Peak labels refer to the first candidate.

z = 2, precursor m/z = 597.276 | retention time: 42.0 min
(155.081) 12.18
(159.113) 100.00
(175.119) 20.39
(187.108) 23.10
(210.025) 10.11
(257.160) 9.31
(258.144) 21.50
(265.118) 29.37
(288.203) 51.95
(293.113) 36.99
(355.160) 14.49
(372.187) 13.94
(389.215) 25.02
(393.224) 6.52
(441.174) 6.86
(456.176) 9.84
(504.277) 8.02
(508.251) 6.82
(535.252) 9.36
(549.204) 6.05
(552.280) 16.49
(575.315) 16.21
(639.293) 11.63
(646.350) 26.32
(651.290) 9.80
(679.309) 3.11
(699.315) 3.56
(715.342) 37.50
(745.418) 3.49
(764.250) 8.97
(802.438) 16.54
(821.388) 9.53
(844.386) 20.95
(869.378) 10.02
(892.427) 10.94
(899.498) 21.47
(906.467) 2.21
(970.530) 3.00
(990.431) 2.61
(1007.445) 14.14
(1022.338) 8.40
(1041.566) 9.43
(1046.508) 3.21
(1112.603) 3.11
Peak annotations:
389.215	y3
552.280	y4
715.342	y5
844.386	y6
1007.445	y7
187.108	b2
257.160	y2-18
258.144	y2-17
372.187	y3-17
535.252	y4-17
990.431	y7-17
159.113	a2
265.118	internal-YE-28
293.113	internal-YE
441.174	internal-YYN
456.176	internal-YEY
Putative peptide: SVYEYYNQK
Confidence: 0.99
PTMs: none | Explained intensity: 54% | Peptide ends: one end was not made by the enzyme

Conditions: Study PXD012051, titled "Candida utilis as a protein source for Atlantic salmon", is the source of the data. Sample: Salmo salar. Experimental condition: material: blood plasma. Peptides were generated by digestion with trypsin. The instrument used was Q Exactive.